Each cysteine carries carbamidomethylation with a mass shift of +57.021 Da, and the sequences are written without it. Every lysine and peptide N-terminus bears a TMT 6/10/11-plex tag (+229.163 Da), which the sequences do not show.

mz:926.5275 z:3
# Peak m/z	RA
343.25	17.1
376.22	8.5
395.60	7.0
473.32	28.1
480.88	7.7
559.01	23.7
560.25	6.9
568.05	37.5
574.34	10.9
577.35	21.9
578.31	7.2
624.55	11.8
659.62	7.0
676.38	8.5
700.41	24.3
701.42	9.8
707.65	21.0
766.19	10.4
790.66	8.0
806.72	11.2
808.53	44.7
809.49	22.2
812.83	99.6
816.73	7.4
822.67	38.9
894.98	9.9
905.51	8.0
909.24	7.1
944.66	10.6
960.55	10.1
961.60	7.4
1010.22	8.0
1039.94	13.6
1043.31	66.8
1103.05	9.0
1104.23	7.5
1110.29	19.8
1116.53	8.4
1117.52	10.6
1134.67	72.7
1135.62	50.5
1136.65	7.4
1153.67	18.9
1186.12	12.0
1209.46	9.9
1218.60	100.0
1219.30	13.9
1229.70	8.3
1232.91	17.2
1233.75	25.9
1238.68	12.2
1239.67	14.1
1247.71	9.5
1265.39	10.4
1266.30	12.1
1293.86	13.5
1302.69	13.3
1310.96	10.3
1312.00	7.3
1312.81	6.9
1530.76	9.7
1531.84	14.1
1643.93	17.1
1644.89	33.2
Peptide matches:
- LPPYPYSSPSLVLPTQPHTPK (99%)
PTMs: only the fixed ones | Molecular formula: C126[13C]8H207N27[15N]2O34 | Monoisotopic mass: 2776.5569 Da | Backbone bonds with an ion: 9 of 20 | Organism: Homo sapiens | Measured neutral mass: 2776.561 Da
Interpreted peaks: 376.22 is y1 +K | 473.32 is y2 +P | 574.34 is y3 +T | 808.53 is y5 +PH | 1134.67 is y8 +PTQ | 1247.71 is y9 +L | 624.55 is y9^2 | 1039.94 is y17^2 | 1218.60 is y20^2 +PPY | 812.83 is y20^3 | 343.25 is b1 +L | 700.41 is b4 +PPY | 960.55 is b6 +PY | 480.88 is b6^2 | 1530.76 is b12 | 766.19 is b12^2 | 1103.05 is b18^2 | 1229.70 is y9-H2O | 707.65 is b11-H2O^2 | 568.05 is y8^2 or b8^2 | 822.67 is y13^2 or b13^2 | 1643.93 is y13 or b13 | 701.42 is b4 M+1 | 809.49 is y5 M+1 | 961.60 is b6 M+1 | 1135.62 is y8 M+1

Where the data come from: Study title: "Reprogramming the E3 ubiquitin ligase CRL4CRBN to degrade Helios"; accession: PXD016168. This sample is of Homo sapiens origin. Conditions of this sample: run type: fraction series; strain: Jurkat; material: cells; health: T-cell acute lymphoblastic leukemia cell line; time: 4 hours; tmt channels: vehicle (DMSO) x3, ALV1 1 µM, ALV2 1 µM; fraction: 2. Digest: trypsin. Instrument: Orbitrap Fusion Lumos (fragmentation by CID). Expect fragment mass errors of up to 0.5 m/z.